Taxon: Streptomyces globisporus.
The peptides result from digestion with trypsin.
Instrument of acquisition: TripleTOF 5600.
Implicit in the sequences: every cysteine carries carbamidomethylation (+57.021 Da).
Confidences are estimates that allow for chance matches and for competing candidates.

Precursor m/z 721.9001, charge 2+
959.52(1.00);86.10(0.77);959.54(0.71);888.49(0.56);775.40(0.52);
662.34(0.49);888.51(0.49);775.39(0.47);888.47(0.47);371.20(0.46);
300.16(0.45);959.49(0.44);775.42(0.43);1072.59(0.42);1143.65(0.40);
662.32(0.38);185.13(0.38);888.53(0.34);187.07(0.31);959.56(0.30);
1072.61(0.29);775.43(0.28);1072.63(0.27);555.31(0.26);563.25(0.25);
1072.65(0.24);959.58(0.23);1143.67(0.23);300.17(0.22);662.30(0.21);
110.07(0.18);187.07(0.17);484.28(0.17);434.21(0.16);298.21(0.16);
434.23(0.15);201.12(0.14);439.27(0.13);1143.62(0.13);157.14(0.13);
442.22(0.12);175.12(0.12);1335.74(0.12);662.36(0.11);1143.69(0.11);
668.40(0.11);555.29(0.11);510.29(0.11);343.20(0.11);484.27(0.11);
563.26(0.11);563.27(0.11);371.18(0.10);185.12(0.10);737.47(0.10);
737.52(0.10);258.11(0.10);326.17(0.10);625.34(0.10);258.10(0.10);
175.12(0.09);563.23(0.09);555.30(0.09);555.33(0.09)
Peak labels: 86.10 [L/I immonium] | 175.12 [y1] | 187.07 [b2] | 300.16 [b3] | 371.20 [b4] | 434.21 [y3] | 484.28 [b5] | 555.31 [b6] | 563.26 [y4] | 662.34 [y5] | 668.40 [b7] | 775.42 [y6] | 888.49 [y7] | 959.54 [y8] | 1072.61 [y9] | 1143.65 [y10]
Best match: GELALAILVEQMR - 0.99
Modified residues: none
Precursor error: -7.4 ppm
Share of listed intensity explained: 35%